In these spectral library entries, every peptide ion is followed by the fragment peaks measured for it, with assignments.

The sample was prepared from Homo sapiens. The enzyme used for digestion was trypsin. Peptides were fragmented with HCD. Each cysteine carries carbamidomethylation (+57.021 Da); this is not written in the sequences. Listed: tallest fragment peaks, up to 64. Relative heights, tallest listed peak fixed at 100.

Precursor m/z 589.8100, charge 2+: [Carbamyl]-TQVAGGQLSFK
807.434/100 (y8),767.440/77,736.397/68 (y7),255.108/62 (b2-H2O)
906.503/50 (y9),314.145/37 (int AGGQ),372.187/31 (b3),273.119/31 (b2)
230.113/22,212.102/19,381.213/19 (y3),215.077/18
286.150/16,866.510/15,679.375/13 (y6),127.050/11
886.500/11,508.778/11 (y10-H2O++),494.296/10 (y4),294.181/9 (y2)
771.472/9,147.113/8 (y1),120.081/8 (immonium F),200.139/7 (int QV-CO)
443.223/7 (b4),344.193/7 (a3),502.682/6,329.180/6 (int QLS)
253.094/6,175.119/6,129.102/6 (y1-H2O),1033.558/5
1017.534/5 (y10-NH3),172.072/5,413.216/5,341.154/4
601.366/4,487.678/4,763.433/4,327.165/4
186.087/4 (int GQ),583.356/4,195.077/4,572.287/4
243.109/4 (int GGQ),145.061/3 (b1),244.165/3,228.134/3 (int QV)
600.371/3,136.075/3,758.887/3,233.164/3
227.113/3,183.112/3 (int LS-H2O),269.125/2,301.114/2
453.716/2,201.123/2 (int LS),622.360/2 (y5),159.076/2
582.312/2,789.427/2 (y8-H2O),299.169/2 (int QVA),427.230/2
Posterior probability: 99%

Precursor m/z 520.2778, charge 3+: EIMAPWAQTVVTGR
432.259/100 (y4),215.140/85 (a2),284.141/70 (int PW),632.376/63 (y6)
356.166/59 (b3-H2O),104.054/56 (immonium M),256.146/48 (int PW-CO),531.329/47 (y5)
333.190/40 (y3),197.130/38,243.135/34 (b2),355.178/34 (int APW)
159.092/32 (immonium W),130.066/30,831.473/29 (y8),813.463/25 (y8-H2O)
760.436/24 (y7),175.120/24 (y1),120.082/23,173.130/21 (int TV-CO)
201.124/20 (int TV),548.802/19 (y10-H2O++),125.072/19,814.456/19
483.238/16 (int PWAQ),232.142/15 (y2),316.163/14 (y3-NH3),743.415/14 (y7-NH3)
129.067/13,103.077/12,158.093/12 (y1-NH3),742.429/12 (y7-H2O)
129.103/11,427.203/11 (b4-H2O),225.125/11 (b2-H2O),133.087/11
557.807/11 (y10++),566.275/10,371.716/10 (y7-H2O++),101.072/9 (immonium Q)
1017.553/9 (y9),372.209/8 (y7-NH3++),185.166/8,141.103/8 (int AP-CO)
488.293/8,215.116/8 (y2-NH3),136.076/8,147.113/7
374.175/7 (b3),175.090/7 (int MA-CO),102.056/7 (a1),169.098/7 (int AP)
200.105/7 (int AQ),602.342/7,203.086/7 (int MA),212.105/7
147.102/6,130.087/6,280.166/6,147.048/6
143.119/6,999.539/5 (y9-H2O),797.407/5,171.150/5
Posterior probability: 99%

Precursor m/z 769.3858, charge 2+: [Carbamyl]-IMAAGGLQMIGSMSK
359.176/100 (b3),129.103/85 (a1),288.140/71 (b2),120.082/55
1108.556/52 (y11),157.098/45 (b1),175.120/43,509.240/41 (y5)
101.072/31 (immonium Q),430.212/30 (b4),110.072/29,1179.575/29
136.076/29,147.114/28 (y1),234.147/25 (y2),173.129/25
183.150/25,104.054/25 (immonium M),1051.524/23 (y10),130.087/23 (y1-NH3)
171.114/13 (int GL),133.087/13,286.142/13,169.135/13
201.124/13,622.326/12 (y6),487.236/12 (b5),199.182/12
217.137/11 (int MI-CO),203.086/11 (int MA),753.367/11 (y7),187.111/11
215.140/10,187.145/10,229.119/10,544.257/10 (b6)
887.472/9,227.177/9,365.187/9 (y3),159.093/9
245.131/9 (int MI),129.067/9 (int AG),242.151/8 (int LQ),115.088/8
970.027/8,185.130/8,197.130/8,102.056/8
143.119/8 (int GL-CO),931.461/8,171.077/8,1397.792/8
657.352/8 (b7),244.168/7,155.081/7,229.099/7
159.076/7,271.180/7,647.366/7,372.229/7
212.105/7,185.094/7,221.129/6,185.166/6
Posterior probability: 99%

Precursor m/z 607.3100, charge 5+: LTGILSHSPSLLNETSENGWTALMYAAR
611.298/100 (y5),480.257/93 (y4),130.066/58,724.382/53 (y6)
896.467/46 (y8),795.419/41 (y7),159.092/34 (immonium W),317.194/28 (y3)
187.144/22 (a2),1106.626/21 (b11),993.538/18 (b10),215.140/17 (b2)
175.119/15 (y1),544.810/12 (b11-H2O++),975.527/11 (b10-H2O),136.076/11 (immonium Y)
226.083/11 (int NE-H2O),1219.718/10 (b12),244.091/10 (int NE),246.157/10 (y2)
539.820/9,553.816/9 (b11++),809.456/9 (b8),1220.705/9
142.123/9,254.150/8 (b3-H2O),357.250/8,892.488/7
272.161/7 (b3),530.815/7,488.268/7 (b10-H2O++),1139.567/7 (y10)
169.134/7,731.904/7 (b14++),497.274/6 (b10++),217.137/6
610.856/6,1005.576/6,722.397/6,306.152/5 (y5++)
228.135/5 (int LN),217.083/5 (int SE),295.110/5 (int MY),132.081/5
229.129/5 (y2-NH3),267.116/5 (int MY-CO),610.363/5 (b12++),595.323/5
1082.544/5 (y9),463.231/5 (y4-NH3),158.093/5 (y1-NH3),171.077/5
300.168/5 (y3-NH3),667.381/5 (b13++),199.072/5 (int SE-H2O),1088.604/4 (b11-H2O)
779.412/4,1037.519/4,358.150/4 (int NGW),880.455/4
152.107/4,240.633/4 (y4++),967.494/4,1333.756/4 (b13)
Posterior probability: 99%